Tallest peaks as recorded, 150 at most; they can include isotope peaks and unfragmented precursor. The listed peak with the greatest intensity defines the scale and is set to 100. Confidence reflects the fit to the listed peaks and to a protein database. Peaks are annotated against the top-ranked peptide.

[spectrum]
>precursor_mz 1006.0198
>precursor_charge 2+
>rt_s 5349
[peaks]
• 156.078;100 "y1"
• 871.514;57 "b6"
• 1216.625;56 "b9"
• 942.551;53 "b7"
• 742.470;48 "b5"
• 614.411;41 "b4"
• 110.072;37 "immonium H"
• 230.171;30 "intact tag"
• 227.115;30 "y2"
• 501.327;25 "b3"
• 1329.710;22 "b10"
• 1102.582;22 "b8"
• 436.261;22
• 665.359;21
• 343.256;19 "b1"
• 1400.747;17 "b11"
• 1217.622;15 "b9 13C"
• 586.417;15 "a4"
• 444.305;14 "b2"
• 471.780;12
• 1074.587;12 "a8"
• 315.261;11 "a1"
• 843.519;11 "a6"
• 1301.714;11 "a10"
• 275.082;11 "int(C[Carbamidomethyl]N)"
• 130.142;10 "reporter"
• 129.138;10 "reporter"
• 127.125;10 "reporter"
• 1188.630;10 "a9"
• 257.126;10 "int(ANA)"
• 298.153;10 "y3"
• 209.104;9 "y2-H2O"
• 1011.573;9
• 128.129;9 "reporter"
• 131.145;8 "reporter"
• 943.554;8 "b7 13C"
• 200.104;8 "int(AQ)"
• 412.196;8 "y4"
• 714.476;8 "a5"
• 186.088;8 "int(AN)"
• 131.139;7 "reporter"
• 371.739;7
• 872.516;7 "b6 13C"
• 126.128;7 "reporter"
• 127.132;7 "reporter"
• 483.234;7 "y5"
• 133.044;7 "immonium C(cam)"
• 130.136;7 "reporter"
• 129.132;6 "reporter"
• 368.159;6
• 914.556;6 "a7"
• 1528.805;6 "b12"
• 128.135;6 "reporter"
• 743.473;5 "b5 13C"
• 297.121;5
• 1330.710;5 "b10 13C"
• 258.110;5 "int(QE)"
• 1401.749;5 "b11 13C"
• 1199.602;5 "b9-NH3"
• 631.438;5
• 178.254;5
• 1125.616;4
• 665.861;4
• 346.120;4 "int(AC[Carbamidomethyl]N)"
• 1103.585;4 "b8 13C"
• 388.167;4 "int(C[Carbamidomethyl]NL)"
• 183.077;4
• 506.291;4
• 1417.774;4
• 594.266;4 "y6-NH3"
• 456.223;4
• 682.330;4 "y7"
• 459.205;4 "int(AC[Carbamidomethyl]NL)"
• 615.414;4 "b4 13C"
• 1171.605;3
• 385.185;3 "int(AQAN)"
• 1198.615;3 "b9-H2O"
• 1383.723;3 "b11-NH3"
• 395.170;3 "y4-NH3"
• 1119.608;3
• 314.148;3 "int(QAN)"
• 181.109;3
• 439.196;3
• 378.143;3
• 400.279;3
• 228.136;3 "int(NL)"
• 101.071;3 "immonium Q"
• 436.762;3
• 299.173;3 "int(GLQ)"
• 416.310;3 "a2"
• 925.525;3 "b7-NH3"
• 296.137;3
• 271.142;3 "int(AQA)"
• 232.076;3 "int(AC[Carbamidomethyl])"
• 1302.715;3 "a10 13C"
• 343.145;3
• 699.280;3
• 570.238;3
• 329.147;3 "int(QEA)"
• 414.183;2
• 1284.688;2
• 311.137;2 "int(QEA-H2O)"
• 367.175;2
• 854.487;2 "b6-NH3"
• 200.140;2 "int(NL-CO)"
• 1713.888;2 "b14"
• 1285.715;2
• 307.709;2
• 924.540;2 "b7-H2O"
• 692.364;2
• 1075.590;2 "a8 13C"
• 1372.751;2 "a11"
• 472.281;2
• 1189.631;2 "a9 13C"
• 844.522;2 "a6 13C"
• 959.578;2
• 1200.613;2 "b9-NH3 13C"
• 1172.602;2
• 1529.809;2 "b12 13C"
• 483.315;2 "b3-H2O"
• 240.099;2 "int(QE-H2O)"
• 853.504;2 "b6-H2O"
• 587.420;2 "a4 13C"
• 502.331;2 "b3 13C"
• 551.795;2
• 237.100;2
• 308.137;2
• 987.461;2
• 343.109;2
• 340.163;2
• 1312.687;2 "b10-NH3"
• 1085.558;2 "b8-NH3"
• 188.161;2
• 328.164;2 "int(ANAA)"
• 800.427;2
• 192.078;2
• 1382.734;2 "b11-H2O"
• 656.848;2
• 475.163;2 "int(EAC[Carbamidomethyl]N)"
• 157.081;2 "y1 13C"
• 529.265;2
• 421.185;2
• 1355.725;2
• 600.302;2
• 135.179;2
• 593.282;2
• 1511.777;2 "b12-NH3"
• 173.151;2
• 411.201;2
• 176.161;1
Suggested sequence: [TMT6plex]-LTGLQEAC[Carbamidomethyl]NLAQANAAH
Certainty: firm, 99%
Other possibilities: none
Elemental formula: C81[13C]4H140N25[15N]O28S | Calculated mass: 2010.0156 Da | Error: +4.7 ppm | Explained intensity: 83% | From protein: Phage shock protein A, PspA (Dhaf_3075, B8G037) | Residues: 101-117 | Taxon: Desulfitobacterium hafniense

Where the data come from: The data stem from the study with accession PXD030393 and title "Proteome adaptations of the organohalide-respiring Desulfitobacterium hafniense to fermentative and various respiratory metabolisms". The biological material was derived from Desulfitobacterium hafniense DCB-2. Recorded for this sample: strain: DCB-2; material: cells; extract: OFF-Gel peptide fraction; fraction: 05. The peptides result from digestion with trypsin. Mass spectrometer Orbitrap Fusion Lumos, fragmentation HCD.